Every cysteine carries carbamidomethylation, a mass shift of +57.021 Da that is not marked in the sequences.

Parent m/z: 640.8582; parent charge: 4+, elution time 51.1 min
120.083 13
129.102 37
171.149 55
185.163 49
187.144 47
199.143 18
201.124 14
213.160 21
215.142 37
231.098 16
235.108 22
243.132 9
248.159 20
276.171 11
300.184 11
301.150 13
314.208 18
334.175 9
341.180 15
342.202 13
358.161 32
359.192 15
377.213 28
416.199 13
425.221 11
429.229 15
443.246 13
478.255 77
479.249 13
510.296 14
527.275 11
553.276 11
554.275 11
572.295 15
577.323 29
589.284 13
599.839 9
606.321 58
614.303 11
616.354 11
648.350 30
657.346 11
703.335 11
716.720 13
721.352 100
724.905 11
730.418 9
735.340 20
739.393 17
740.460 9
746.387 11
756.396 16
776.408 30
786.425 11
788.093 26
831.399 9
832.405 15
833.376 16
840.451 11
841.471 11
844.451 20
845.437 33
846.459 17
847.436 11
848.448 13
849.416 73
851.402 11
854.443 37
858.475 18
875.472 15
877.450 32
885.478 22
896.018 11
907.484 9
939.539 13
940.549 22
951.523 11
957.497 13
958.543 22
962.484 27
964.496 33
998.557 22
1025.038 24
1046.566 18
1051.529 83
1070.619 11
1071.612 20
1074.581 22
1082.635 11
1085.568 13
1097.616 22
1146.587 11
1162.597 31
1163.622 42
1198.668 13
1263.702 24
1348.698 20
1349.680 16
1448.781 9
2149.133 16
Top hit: VVTIVEEVKDGKVISSTQAVTETK, probability 99%
Monoisotopic mass: 2559.4007 Da
Mass error: +1.2 ppm
Cleavages seen: 14 of 23
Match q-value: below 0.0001
Residues whose order the peaks leave open: T3-I4, E6-V8, K9-D10, G11-K12, V13-I14, T21-E22, T23-K24
Peaks accounted for:
y1-H2O 129.102
a2 171.149
b2 199.143
y2 248.159
int(KDG) 301.150
int(VTI) 314.208
int(IVE) 342.202
int(VEE) 358.161
y3-H2O 359.192
y4 478.255
y5 577.323
y6 648.350
y20^3 716.720
y14^2 724.905
y7 776.408
y22^3 788.093
y16^2 846.459
y8 877.450
y18-H2O^2 951.523
y9 964.496
y19^2 1025.038
y10 1051.529
y20^2 1074.581
y11-H2O 1146.587
b23-H2O^2 1198.668
y12 1263.702
y14 1448.781

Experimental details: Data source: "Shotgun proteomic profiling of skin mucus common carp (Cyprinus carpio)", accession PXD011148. Taxon: Cyprinus carpio. Sample details: material: skin mucus; treatment: Ichthyophthirius multifiliis exposure by cohabitation; time: 9 days post-exposure; group: exposed 9 days. Digest: trypsin. For these measurements the instrument was TripleTOF 5600.